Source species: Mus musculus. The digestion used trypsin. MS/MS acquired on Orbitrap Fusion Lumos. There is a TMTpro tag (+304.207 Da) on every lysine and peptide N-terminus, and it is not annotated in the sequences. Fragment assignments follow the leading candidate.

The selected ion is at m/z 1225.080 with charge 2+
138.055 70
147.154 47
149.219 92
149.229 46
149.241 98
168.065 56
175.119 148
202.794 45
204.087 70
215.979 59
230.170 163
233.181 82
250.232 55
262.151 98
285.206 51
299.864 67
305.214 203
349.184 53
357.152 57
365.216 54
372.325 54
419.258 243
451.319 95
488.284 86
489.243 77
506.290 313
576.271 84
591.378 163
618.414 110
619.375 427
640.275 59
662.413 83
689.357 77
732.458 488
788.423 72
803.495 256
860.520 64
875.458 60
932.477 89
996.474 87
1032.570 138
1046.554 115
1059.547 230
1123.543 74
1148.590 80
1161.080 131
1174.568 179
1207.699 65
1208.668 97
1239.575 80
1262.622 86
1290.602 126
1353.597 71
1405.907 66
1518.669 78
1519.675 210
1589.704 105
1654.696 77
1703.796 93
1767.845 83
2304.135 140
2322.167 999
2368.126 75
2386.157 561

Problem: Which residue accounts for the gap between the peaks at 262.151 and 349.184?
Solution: Gap: 87.033 | Match: serine (S) | Residue mass: 87.032

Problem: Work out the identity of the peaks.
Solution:
ion	m/z
y1 +R	175.119
y2 +S	262.151
y3 +S	349.184
y6 +SGM[Oxidation]	640.275
b1 +N	419.258
b2 +S	506.290
b3 +L	619.375
b4 +L	732.458
b5 +A	803.495
b6 +G	860.520
b8 +GD	1032.570
b10 +DD	1262.622
y5-CH4SO	489.243
y6-CH4SO	576.271
y7-CH4SO	689.357
y8-CH4SO	788.423
y9-CH4SO	875.458
y11-CH4SO	1123.543
y13-CH4SO	1353.597
b2-H2O	488.284
a3	591.378
whole tag	305.214

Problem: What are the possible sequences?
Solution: NSLLAGGDDDTM[Oxidation]SVISGM[Oxidation]SSR (99%)

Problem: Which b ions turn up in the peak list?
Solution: b1, b2, b3, b4, b5, b6, b8 and b10.

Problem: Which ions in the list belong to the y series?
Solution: y1, y2, y3 and y6.

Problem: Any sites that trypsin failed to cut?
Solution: No, none.